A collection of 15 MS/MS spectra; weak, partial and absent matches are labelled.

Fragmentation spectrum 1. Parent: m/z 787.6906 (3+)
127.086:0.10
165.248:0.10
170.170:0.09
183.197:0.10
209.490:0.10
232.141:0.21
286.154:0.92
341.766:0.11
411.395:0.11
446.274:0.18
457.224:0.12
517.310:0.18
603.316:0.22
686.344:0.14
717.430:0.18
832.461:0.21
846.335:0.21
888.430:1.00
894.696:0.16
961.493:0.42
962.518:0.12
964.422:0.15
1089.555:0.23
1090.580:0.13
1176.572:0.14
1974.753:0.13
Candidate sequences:
* MSQSGITEGM[Oxidation]TMQEDSLATIGR at M+2 (less likely, 35%)
* M[Oxidation]SQSGITEGMTMQEDSLATIGR at M+2 (less likely, 35%)
* MSQSGITEGMTM[Oxidation]QEDSLATIGR at M+2 (less likely, 20%)
Positional isomers that this scan does not fully resolve.
From protein: Condensin complex subunit 3 (LOC113502750, A0A7E5WHQ5)
Measured neutral mass: 2360.050 Da (M+2 peak)
Explained peaks, taking the likeliest candidate: y2 at 232.14; y4 at 446.27; y5 at 517.31; y7 at 717.43; y8 at 832.46; y9 at 961.49; y10 at 1089.56

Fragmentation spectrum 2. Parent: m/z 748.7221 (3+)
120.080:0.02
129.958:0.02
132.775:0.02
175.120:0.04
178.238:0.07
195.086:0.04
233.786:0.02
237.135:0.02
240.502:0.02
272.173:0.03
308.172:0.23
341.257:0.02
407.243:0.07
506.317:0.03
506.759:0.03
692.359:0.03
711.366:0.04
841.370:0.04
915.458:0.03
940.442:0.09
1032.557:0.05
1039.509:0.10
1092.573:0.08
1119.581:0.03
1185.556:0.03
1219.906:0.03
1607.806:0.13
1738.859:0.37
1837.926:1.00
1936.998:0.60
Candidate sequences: none found
Measured neutral mass: 2243.144 Da

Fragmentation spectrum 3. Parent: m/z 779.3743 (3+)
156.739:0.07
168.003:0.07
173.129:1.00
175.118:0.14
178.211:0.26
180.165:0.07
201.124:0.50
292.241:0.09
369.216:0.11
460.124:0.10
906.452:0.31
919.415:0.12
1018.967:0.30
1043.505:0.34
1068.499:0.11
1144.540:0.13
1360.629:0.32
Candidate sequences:
* SIVSLNTEMTDTHSVTEVTDR at M+1 (highly likely, 85%)
Measured neutral mass: 2335.101 Da (M+1 peak)
Order not shown by the fragments: S1-I2, V3-M9, T10-D11, S14-D20
Explained peaks: y1 at 175.12; y8 at 906.45; y9 at 1043.51; y10 at 1144.54; y12 at 1360.63; b2 at 201.12; b4-H2O at 369.22; a2 at 173.13

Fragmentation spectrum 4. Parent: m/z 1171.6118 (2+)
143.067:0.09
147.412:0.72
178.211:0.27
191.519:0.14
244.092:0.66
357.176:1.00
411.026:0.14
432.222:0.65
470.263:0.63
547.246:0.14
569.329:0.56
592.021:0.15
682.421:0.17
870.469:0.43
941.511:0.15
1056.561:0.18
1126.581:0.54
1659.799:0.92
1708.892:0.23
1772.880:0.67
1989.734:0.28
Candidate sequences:
* DQLLVLGDTM[Oxidation]LANAPLLDGAER at M+1 (highly likely, 90%)
From protein: Probable pseudouridine-5'-phosphatase (LOC113492963, A0A7E5VE09)
Measured neutral mass: 2341.209 Da (M+1 peak)
Order not shown by the fragments: D1-Q2, G7-L11, A12-N13, P15-L17, G19-R22
Explained peaks: y4 at 432.22; y5 at 547.25; y8 at 870.47; y9 at 941.51; y11 at 1126.58; y16 at 1659.80; y17 at 1772.88; b2 at 244.09; b3 at 357.18; b4 at 470.26; b5 at 569.33; b6 at 682.42; y17-CH4SO at 1708.89

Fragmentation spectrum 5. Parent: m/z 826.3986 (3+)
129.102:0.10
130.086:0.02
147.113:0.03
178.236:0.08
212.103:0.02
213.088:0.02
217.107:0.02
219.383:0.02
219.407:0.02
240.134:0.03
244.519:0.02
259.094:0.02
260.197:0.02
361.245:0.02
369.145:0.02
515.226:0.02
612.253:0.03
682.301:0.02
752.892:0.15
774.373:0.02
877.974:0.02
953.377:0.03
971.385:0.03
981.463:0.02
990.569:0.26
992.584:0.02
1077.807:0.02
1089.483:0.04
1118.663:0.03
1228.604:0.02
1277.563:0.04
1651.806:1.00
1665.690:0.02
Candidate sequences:
* EEQKDEPDPC[Carbamidomethyl]EKPNFGTLTLK at M+2 (highly likely, 90%)
From protein: Talin-1 isoform X1 (LOC113499982, A0A7E5W6Y1)
Measured neutral mass: 2476.174 Da (M+2 peak)
Order not shown by the fragments: Q3-D8, P9-E11, P13-L18
Explained peaks: y1 at 147.11; y2 at 260.20; y3 at 361.25; y9 at 990.57; y10 at 1118.66; y13 2+ at 752.89; b2 at 259.09; b8 at 971.39; y1-H2O at 129.10; y1-NH3 at 130.09; b3-H2O at 369.15; b5-H2O at 612.25; b8-H2O at 953.38; int(PC[Carbamidomethyl]EK) at 515.23

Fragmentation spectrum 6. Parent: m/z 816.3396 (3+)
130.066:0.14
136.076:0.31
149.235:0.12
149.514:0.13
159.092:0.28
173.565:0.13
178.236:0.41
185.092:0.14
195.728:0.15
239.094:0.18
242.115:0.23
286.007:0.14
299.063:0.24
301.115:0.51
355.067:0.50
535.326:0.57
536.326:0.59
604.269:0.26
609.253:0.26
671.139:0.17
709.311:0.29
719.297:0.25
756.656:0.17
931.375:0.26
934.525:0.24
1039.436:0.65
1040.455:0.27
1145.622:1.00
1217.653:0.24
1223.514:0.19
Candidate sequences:
* RSGGMYGWSGPSYEDPDADNER at M+1 (highly likely, 90%)
From protein: Autophagy-related protein 2 (LOC113504933, A0A7E5WSH0)
Measured neutral mass: 2445.997 Da (M+1 peak)
Order not shown by the fragments: R1-G7, W8-G10, P11-S12, Y13-E14, D15-P16, A18-R22
Explained peaks: y5 at 604.27; y6 at 719.30; y8 at 931.38; b7 at 709.31; b10 at 1039.44; b12 at 1223.51; int(SGP) at 242.12; int(ADN) at 301.12; immonium Y at 136.08; immonium W at 159.09

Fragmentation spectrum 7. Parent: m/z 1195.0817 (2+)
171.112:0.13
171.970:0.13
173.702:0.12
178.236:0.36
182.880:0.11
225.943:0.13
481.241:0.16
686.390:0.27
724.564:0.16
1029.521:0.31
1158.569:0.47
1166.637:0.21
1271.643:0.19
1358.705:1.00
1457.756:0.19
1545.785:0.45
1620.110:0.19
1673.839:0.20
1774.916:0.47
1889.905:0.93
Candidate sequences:
* GPSGTVDTESVSLETQNPLTAER at M+1 (highly likely, 90%)
From protein: COMM domain-containing protein 4 isoform X1 (LOC113499248, A0A7E5W4B3)
Measured neutral mass: 2388.149 Da (M+1 peak)
Order not shown by the fragments: G1-V6, E9-S10, T15-N17, P18-R23
Explained peaks: y6 at 686.39; y9 at 1029.52; y10 at 1158.57; y11 at 1271.64; y12 at 1358.71; y13 at 1457.76; y15 at 1673.84; y16 at 1774.92; y17 at 1889.91; b6-H2O at 481.24

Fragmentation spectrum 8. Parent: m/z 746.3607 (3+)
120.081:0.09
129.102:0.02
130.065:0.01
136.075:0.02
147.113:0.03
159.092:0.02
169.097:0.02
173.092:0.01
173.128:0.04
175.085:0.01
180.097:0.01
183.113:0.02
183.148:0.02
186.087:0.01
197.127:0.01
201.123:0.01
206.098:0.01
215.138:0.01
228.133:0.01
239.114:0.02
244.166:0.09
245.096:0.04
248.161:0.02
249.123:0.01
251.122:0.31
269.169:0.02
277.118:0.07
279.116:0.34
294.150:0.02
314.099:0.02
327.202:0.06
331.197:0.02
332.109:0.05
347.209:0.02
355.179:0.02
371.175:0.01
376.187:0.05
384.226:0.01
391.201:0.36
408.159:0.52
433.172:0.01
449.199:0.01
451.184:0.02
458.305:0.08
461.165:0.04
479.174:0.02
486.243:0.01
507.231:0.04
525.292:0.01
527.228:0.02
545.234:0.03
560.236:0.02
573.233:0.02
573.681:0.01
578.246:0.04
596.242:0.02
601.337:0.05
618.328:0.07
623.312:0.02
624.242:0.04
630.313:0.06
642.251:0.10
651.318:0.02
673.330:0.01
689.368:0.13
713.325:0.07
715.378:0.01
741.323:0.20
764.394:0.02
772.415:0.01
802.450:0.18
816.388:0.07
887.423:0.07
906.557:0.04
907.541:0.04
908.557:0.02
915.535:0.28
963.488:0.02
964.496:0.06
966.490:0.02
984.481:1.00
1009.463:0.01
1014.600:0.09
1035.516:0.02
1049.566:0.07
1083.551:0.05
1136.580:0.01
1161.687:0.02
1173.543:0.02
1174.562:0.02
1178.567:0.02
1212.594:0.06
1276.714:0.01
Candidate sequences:
* LGGFEFLTAQGQDTGNPIPM[Oxidation]K (more likely than not, 80%)
Measured neutral mass: 2236.060 Da
Explained peaks: y1 at 147.11; y2 at 294.15; y3 at 391.20; y5 at 601.34; y6 at 715.38; y7 at 772.42; y11 at 1173.54; b3 at 228.13; b6 at 651.32; b7 at 764.39; y1-H2O at 129.10; y2-NH3 at 277.12; y3-CH4SO at 327.20; b5-H2O at 486.24; immonium F at 120.08

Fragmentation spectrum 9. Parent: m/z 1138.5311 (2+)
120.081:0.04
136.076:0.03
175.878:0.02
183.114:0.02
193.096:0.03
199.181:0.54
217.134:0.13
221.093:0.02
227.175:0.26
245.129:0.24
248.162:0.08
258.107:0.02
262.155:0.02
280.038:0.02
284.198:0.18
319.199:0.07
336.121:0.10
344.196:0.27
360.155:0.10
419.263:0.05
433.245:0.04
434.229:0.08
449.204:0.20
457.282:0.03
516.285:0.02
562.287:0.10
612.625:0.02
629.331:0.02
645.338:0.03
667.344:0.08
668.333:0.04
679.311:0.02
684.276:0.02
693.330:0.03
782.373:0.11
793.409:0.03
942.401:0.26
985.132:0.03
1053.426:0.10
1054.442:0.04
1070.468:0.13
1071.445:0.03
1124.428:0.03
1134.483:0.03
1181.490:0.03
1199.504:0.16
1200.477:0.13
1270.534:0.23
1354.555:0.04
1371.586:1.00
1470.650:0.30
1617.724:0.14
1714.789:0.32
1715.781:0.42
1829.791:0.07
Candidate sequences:
* IIGYDPFVTAEQC[Carbamidomethyl]N[Deamidated]SFNATK (more likely than not, 70%)
* IIGYDPFVTAEQC[Carbamidomethyl]NSFN[Deamidated]ATK (less likely, 25%)
Positional isomers that this scan does not fully resolve.
From protein: D-3-phosphoglycerate dehydrogenase (LOC113496177, A0A7E5VS83)
Measured neutral mass: 2275.048 Da
Explained peaks, taking the likeliest candidate: y2 at 248.16; y3 at 319.20; y4 at 433.25; y6 at 667.34; y7 at 782.37; y8 at 942.40; y9 at 1070.47; y10 at 1199.50; y11 at 1270.53; y12 at 1371.59; y13 at 1470.65; y14 at 1617.72; y15 at 1714.79; y16 at 1829.79; b2 at 227.18; b3 at 284.20; b5 at 562.29; y9-NH3 at 1053.43; y10-H2O at 1181.49; y12-NH3 at 1354.56; a2 at 199.18; int(GY-CO) at 193.10; int(PF-CO) at 217.13; int(GY) at 221.09; int(PF) at 245.13; int(EQ) at 258.11; int(GYD) at 336.12; int(PFV) at 344.20; int(DPF) at 360.16; int(IGYD) at 449.20; int(PFVTA) at 516.29; immonium F at 120.08; immonium Y at 136.08; y15 isotope at 1715.78

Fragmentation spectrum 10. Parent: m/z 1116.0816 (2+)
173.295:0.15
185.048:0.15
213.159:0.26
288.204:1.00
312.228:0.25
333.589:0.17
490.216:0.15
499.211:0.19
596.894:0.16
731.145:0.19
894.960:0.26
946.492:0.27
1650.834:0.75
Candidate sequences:
* VLVMHGGLFSKDDVTLDDIR at M+1 (highly likely, 90%)
Measured neutral mass: 2230.149 Da (M+1 peak)
Order not shown by the fragments: V1-L2, M4-H5, G6-D12, D13-D18, I19-R20
Explained peaks: y2 at 288.20; y8 at 946.49; y15 at 1650.83; b2 at 213.16; b3 at 312.23

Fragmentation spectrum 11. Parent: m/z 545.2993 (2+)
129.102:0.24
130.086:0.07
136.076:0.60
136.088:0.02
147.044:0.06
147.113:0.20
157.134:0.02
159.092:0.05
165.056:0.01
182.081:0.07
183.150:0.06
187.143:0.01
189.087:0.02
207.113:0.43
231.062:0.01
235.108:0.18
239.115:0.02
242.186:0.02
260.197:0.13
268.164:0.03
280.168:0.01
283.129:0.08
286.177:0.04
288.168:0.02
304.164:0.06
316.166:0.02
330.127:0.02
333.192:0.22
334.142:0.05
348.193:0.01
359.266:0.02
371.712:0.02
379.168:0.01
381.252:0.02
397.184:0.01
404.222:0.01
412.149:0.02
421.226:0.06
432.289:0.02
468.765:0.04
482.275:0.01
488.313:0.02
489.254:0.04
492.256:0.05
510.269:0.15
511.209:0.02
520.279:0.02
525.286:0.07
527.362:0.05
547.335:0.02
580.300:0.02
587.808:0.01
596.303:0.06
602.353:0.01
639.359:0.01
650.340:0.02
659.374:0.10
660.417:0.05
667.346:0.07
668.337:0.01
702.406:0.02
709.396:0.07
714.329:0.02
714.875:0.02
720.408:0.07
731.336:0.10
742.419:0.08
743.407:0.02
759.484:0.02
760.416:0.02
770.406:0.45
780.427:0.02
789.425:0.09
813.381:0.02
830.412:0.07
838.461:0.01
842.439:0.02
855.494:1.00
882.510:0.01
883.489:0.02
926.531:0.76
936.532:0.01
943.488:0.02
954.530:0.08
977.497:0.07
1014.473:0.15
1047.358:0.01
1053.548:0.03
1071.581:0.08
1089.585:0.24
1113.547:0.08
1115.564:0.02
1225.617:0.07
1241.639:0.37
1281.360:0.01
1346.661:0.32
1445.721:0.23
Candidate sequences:
* YALT[Dehydrated]GNEVLK (highly likely, 90%)
Measured neutral mass: 1088.584 Da
Order not shown by the fragments: none
Explained peaks: y1 at 147.11; y2 at 260.20; y3 at 359.27; y4 at 488.31; y5 at 602.35; y6 at 659.37; y7 at 742.42; y7 2+ at 371.71; y8 at 855.49; y9 at 926.53; b2 at 235.11; b3 at 348.19; b7 at 731.34; b8 at 830.41; b9 at 943.49; y1-H2O at 129.10; y1-NH3 at 130.09; y2-H2O at 242.19; y8-NH3 at 838.46; b8-NH3 at 813.38; a2 at 207.11; int(ALT[Dehydrated]) at 268.16; immonium Y at 136.08

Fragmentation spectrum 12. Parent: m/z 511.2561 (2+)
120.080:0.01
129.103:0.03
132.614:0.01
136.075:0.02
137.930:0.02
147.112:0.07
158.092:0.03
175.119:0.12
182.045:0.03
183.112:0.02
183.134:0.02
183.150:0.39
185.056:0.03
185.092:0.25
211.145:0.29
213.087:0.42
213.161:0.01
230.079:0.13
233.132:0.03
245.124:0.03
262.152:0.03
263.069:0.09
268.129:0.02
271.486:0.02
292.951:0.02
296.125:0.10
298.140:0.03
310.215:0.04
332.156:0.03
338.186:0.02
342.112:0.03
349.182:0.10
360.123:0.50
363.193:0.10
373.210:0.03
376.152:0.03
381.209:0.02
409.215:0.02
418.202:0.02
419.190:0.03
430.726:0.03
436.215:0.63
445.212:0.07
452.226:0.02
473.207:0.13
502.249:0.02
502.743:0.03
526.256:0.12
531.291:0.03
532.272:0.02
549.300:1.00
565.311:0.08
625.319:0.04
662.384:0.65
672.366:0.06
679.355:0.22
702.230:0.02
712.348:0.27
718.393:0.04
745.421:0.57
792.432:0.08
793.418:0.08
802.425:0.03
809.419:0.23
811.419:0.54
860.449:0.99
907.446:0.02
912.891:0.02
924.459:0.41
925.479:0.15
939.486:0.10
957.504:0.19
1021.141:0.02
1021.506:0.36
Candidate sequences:
* PDM[Oxidation]ILSSSR (highly likely, 90%)
From protein: Small ribosomal subunit protein RACK1 (LOC118272196, A0A2H1WAA4)
Measured neutral mass: 1020.498 Da
Order not shown by the fragments: P1-D2
Explained peaks: y1 at 175.12; y2 at 262.15; y3 at 349.18; y4 at 436.22; y5 at 549.30; y6 at 662.38; y7 at 809.42; b2 at 213.09; b3 at 360.12; b4 at 473.21; y1-NH3 at 158.09; y2-NH3 at 245.12; y3-NH3 at 332.16; y4-H2O at 418.20; y4-NH3 at 419.19; y5-H2O at 531.29; y5-NH3 at 532.27; y7-CH4SO at 745.42; y8-CH4SO at 860.45; b3-CH4SO at 296.13; b3-H2O at 342.11; a2 at 185.09; a4 at 445.21; precursor-H2O 2+ at 502.25; precursor-NH3 2+ at 502.74; precursor at 1021.51; int(DM[Oxidation]) at 263.07; int(DM[Oxidation]I) at 376.15

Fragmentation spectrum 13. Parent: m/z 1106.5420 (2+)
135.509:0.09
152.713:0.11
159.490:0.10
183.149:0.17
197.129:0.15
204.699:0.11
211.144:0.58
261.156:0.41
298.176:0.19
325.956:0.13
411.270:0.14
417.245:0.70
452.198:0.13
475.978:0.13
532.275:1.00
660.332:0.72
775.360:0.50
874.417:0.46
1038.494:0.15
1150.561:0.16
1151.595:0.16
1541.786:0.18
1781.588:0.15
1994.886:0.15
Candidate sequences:
* LPVTGDYNTTLYVDGAN[Deamidated]GVGGK (highly likely, 90%)
From protein: Phosphoacetylglucosamine mutase (LOC113495499, A0A7E5VP73)
Measured neutral mass: 2211.069 Da
Order not shown by the fragments: L1-P2, V3-T10, L11-Y12, G15-A16, G18-V19, G20-K22
Explained peaks: y3 at 261.16; y5 at 417.25; y6 at 532.28; y8 at 660.33; y9 at 775.36; y10 at 874.42; y12 at 1150.56; b2 at 211.14; a2 at 183.15; int(PV) at 197.13; int(PVT) at 298.18

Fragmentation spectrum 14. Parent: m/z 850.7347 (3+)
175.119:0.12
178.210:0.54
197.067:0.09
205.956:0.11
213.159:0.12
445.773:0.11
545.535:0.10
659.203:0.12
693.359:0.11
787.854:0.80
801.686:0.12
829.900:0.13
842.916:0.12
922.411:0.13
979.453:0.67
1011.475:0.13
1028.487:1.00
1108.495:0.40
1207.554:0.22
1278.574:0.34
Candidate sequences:
* VFQTHAETNPFAVEGNDELFER (highly likely, 90%)
From protein: Microtubule-associated protein 1A-like (LOC113508695, A0A7E5X2Y6)
Measured neutral mass: 2549.182 Da
Order not shown by the fragments: V1-N9, P10-F11, N16-D17, E18-E21
Explained peaks: y1 at 175.12; y5 at 693.36; y7 at 922.41; y8 at 979.45; y9 at 1108.50; y10 at 1207.55; y11 at 1278.57; b9 at 1028.49

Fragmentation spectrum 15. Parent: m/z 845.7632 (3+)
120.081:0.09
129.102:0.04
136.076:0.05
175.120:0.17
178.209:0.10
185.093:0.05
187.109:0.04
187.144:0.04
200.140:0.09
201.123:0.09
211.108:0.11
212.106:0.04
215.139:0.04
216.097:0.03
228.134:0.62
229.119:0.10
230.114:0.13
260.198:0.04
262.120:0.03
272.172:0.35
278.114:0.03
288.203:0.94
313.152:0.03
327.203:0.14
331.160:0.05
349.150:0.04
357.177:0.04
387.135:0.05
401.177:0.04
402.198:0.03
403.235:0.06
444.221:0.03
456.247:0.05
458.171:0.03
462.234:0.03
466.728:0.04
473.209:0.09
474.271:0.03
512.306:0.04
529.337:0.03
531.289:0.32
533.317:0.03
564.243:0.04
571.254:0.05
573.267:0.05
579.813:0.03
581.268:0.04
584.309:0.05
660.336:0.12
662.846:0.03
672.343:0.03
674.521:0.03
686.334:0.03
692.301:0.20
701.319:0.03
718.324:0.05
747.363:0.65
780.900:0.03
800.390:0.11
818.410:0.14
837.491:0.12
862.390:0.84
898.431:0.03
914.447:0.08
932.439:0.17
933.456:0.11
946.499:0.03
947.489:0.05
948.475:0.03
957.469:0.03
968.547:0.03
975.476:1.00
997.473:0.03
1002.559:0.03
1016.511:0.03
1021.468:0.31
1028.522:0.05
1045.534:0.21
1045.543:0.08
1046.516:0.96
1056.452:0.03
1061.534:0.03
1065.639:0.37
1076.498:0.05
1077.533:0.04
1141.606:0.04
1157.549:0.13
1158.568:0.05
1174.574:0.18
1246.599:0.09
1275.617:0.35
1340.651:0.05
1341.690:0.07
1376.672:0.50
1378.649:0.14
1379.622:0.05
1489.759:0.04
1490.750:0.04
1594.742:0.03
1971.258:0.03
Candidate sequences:
* VQVEQSFNLLTTQALDSEGADIR at M+1 (almost certain, 99%)
From protein: Uncharacterized protein LOC113508980 isoform X1 (LOC113508980, A0A7E5X457)
Measured neutral mass: 2534.268 Da (M+1 peak)
Order not shown by the fragments: V1-Q2, S6-F7
Explained peaks: y1 at 175.12; y2 at 288.20; y3 at 403.24; y4 at 474.27; y5 at 531.29; y6 at 660.34; y7 at 747.36; y8 at 862.39; y9 at 975.48; y10 at 1046.52; y11 at 1174.57; y12 at 1275.62; y13 at 1376.67; y14 at 1489.76; b2 at 228.13; b3 at 327.20; b4 at 456.25; b5 at 584.31; b7 at 818.41; b8 at 932.44; b9 at 1045.53; y9-H2O at 957.47; y11-NH3 at 1157.55; b2-NH3 at 211.11; b7-H2O at 800.39; b8-H2O at 914.45; b9-NH3 at 1028.52; b10-NH3 at 1141.61; a2 at 200.14; int(LT-CO) at 187.14; int(VE-CO) at 201.12; int(TQ-H2O) at 212.11; int(LT) at 215.14; int(QS) at 216.10; int(VE) at 229.12; int(TQ) at 230.11; int(FN) at 262.12; int(TTQ-H2O) at 313.15; int(TTQ) at 331.16; int(SFN) at 349.15; int(QVE) at 357.18; int(TTQA) at 402.20; int(SFNL) at 462.23; immonium F at 120.08

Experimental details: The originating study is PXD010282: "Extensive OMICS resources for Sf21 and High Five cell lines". The study's record names Spodoptera frugiperda and Trichoplusia ni. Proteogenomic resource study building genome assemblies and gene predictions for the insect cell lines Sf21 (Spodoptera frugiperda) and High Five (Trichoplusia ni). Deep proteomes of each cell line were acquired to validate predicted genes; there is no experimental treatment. Proteins were subjected to digestion with trypsin. Peaks come from MaxQuant's processed lists, in which most multiply charged fragments are given as 1+.